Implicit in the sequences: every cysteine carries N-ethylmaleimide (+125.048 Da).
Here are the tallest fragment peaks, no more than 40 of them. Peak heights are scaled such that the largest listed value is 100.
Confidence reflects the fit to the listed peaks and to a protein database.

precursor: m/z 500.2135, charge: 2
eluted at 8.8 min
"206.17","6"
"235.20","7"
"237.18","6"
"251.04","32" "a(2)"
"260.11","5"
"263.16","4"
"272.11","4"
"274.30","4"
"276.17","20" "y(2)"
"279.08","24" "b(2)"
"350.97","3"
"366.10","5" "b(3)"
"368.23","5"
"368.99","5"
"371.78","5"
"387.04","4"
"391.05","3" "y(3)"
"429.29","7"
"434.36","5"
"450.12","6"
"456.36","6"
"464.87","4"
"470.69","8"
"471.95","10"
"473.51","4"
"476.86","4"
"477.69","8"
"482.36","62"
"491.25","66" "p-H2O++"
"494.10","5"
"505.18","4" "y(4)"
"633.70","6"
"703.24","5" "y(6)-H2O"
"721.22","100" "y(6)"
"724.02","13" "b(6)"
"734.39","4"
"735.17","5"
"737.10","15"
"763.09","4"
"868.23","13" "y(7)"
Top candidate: MFSENDTR
ID confidence: 0.99
Theoretical neutral mass: 998.4127 Da
Precursor mass error: -0.3 ppm
Backbone bonds with an ion: 6 of 7
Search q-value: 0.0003

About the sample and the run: Enzymatic digestion was performed using trypsin. Mass spectrometer Orbitrap Fusion Lumos, fragmentation CID. The fragment scans are low resolution (about ±0.5 m/z).